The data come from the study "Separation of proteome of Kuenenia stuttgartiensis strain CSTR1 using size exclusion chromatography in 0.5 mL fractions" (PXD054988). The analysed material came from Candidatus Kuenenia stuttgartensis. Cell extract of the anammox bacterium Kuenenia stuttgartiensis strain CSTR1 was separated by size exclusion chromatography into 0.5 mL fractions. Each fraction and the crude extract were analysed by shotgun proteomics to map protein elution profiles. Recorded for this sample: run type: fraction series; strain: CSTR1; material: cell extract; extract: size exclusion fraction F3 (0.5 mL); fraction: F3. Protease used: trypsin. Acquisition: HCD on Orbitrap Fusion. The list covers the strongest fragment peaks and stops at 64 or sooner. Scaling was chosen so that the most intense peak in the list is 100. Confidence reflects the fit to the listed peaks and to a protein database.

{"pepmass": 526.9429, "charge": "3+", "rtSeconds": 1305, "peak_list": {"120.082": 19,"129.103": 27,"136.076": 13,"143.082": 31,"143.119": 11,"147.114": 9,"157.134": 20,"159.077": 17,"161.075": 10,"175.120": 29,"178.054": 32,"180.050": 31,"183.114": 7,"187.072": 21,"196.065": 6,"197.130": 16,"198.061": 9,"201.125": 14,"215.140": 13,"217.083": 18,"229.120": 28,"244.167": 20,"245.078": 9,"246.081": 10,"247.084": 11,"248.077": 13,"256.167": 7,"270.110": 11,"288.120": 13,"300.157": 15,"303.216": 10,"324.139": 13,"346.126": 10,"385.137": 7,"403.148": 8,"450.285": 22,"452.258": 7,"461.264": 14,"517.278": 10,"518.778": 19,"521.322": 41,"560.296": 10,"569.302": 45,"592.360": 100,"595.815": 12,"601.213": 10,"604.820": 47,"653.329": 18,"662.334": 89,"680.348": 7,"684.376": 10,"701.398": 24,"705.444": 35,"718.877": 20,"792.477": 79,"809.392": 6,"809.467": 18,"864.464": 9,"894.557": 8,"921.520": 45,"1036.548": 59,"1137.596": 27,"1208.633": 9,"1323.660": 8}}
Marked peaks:
* 175.120 = y1 +R
* 303.216 = y2 +K
* 450.285 = y3 +F
* 521.322 = y4 +A
* 592.360 = y5 +A
* 705.444 = y6 +I
* 792.477 = y7 +S
* 921.520 = y8 +E
* 461.264 = y8^2
* 1036.548 = y9 +D
* 518.778 = y9^2
* 1137.596 = y10 +T
* 569.302 = y10^2
* 1208.633 = y11 +A
* 604.820 = y11^2
* 1323.660 = y12 +D
* 662.334 = y12^2
* 718.877 = y13^2 +I
* 143.082 = b2 +AA
* 256.167 = b3 +I
* 452.258 = y8-H2O^2
* 560.296 = y10-H2O^2
* 595.815 = y11-H2O^2
* 653.329 = y12-H2O^2
* 159.077 = internal DA-CO
* 183.114 = internal SI-H2O
* 187.072 = internal DA
* 201.125 = internal SI
* 217.083 = internal TD
* 229.120 = internal ID
* 245.078 = internal DE
* 270.110 = internal DAT-H2O
* 288.120 = internal DAT
* 300.157 = internal AID
* 346.126 = internal TDE
* 403.148 = internal DATD
* 120.082 = immonium F
Best hit: AAIDATDESIAAFKR (firm)
PTMs: none
Chemical formula: C68H111N19O24
Precursor mass error: +1.2 ppm
Matched intensity: 72%
Cleavages seen: 13 of 14
Taxon: Kuenenia stuttgartiensis
Precursor neutral mass: 1577.807 Da
Cleavage: one end was not made by the enzyme